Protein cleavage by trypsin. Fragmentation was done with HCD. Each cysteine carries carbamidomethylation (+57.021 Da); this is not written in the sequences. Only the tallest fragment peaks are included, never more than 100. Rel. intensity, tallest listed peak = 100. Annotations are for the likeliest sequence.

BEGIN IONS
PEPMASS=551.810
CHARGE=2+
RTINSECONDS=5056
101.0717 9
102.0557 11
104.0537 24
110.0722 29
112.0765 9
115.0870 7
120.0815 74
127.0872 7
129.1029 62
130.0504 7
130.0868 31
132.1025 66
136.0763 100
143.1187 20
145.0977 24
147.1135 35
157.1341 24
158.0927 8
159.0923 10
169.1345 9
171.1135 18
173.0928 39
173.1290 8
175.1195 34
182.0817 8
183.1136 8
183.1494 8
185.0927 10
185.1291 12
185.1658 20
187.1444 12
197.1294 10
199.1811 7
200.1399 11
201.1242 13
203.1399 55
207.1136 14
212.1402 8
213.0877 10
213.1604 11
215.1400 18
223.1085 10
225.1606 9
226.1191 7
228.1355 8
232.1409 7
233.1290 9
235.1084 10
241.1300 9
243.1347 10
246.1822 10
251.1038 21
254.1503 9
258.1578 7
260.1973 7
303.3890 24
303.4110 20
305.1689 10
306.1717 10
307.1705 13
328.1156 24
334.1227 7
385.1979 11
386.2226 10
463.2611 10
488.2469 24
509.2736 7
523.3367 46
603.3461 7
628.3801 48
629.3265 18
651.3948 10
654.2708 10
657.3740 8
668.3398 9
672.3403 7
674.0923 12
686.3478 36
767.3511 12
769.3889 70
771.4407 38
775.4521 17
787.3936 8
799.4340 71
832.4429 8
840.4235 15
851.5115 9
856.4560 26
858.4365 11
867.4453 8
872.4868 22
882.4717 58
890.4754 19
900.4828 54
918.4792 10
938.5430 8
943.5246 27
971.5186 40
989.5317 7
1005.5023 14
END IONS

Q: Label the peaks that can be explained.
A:
E immonium 102.0557
y1 132.1025
y2-H2O 185.1291
a2 187.1444
b2-H2O 197.1294
y2 203.1399
b2 215.1400
b5 629.3265
b6-H2O 668.3398
b6 686.3478
a7 771.4407
b7 799.4340
a8 872.4868
b8-H2O 882.4717
b8 900.4828
a9 943.5246
b9 971.5186
y9 989.5317

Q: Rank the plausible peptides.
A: ITREEGLTAL
Assignment confidence: confident, 99%

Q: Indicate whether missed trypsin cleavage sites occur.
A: The chain stayed uncut after R3, which makes 1.

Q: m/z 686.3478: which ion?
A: You are looking at b6 at m/z 686.3478, which corresponds to the first 6 residues (ITREEG), charge 1+.

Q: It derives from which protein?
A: Mitochondrial 2-oxoglutarate/malate carrier protein (Dmel\CG1907, Q9VAJ9), residues 167 to 176.